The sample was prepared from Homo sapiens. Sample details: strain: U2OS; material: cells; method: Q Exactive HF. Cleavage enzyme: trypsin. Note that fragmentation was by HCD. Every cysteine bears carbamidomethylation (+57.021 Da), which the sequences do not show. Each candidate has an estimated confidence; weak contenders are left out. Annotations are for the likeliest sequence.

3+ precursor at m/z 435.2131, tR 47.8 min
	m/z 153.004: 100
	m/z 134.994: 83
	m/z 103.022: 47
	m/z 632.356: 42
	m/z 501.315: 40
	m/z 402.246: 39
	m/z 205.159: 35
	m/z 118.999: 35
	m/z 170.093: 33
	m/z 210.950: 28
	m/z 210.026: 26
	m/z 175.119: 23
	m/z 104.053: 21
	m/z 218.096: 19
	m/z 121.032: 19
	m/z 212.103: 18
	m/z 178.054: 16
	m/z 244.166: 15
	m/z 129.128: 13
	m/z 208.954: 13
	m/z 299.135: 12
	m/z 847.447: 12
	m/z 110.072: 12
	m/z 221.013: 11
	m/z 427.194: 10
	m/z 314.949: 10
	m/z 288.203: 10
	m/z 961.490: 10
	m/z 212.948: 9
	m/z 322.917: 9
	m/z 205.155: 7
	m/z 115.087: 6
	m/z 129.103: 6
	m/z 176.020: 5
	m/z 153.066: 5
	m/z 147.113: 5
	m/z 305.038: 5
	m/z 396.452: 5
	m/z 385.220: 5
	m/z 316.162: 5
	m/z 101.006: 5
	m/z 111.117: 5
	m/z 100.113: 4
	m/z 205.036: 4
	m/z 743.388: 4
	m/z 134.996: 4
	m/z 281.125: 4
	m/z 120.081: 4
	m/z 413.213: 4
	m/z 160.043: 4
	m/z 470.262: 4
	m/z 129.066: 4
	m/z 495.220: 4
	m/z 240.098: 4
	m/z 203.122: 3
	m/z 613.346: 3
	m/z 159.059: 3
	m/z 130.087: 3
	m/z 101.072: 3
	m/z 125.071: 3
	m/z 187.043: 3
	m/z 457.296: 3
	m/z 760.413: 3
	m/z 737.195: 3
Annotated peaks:
- 175.119: y1 +R
- 288.203: y2 +I
- 402.246: y3 +N
- 501.315: y4 +V
- 632.356: y5 +M
- 760.413: y6 +Q
- 847.447: y7 +S
- 961.490: y8 +N
- 385.220: y3-NH3
- 743.388: y6-NH3
- 218.096: a2
- 281.125: int PNS-H2O
- 299.135: int PNS
- 427.194: int PNSQ
- 101.072: immonium Q
- 104.053: immonium M
Match: NMPNSQMVNIR
How sure: 0.98
Other possibilities: none close
Formula: C52H90N18O17S2 | Precursor error: +0.1 ppm | Explained intensity: 28% | Cleavages seen: 8 of 10 | Protein match: Highly divergent homeobox (HDX, Q7Z353) | Position in protein: 348-358 | Protein's organism: Homo sapiens | Observed mass: 1302.617 Da